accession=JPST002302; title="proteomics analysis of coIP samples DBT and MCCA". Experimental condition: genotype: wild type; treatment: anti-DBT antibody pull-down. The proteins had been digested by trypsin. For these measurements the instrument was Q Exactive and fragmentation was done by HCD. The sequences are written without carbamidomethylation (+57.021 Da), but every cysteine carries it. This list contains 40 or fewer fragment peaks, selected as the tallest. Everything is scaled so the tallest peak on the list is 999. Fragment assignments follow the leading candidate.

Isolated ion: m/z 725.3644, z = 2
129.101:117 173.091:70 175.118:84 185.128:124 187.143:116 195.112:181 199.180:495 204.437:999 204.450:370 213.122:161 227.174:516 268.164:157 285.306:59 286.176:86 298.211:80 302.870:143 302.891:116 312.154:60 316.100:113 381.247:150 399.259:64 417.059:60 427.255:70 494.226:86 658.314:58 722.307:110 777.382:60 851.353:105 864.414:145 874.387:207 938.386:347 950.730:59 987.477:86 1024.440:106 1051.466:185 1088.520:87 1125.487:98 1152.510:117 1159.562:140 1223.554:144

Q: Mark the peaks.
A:
129.10  y1-H2O
199.18  a2
227.17  b2
268.16  int LAT-H2O
286.18  int LAT
298.21  b3
381.25  b4-H2O
399.26  b4
494.23  y4
658.31  y6-CH4SO
722.31  y6
851.35  y7
874.39  y8-CH4SO
938.39  y8
1051.47  y9
1088.52  y10-CH4SO
1152.51  y10
1223.55  y11

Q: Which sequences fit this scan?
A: ILATLSENNM(ox)EAK
Match probability: 0.99
Runners-up: n/a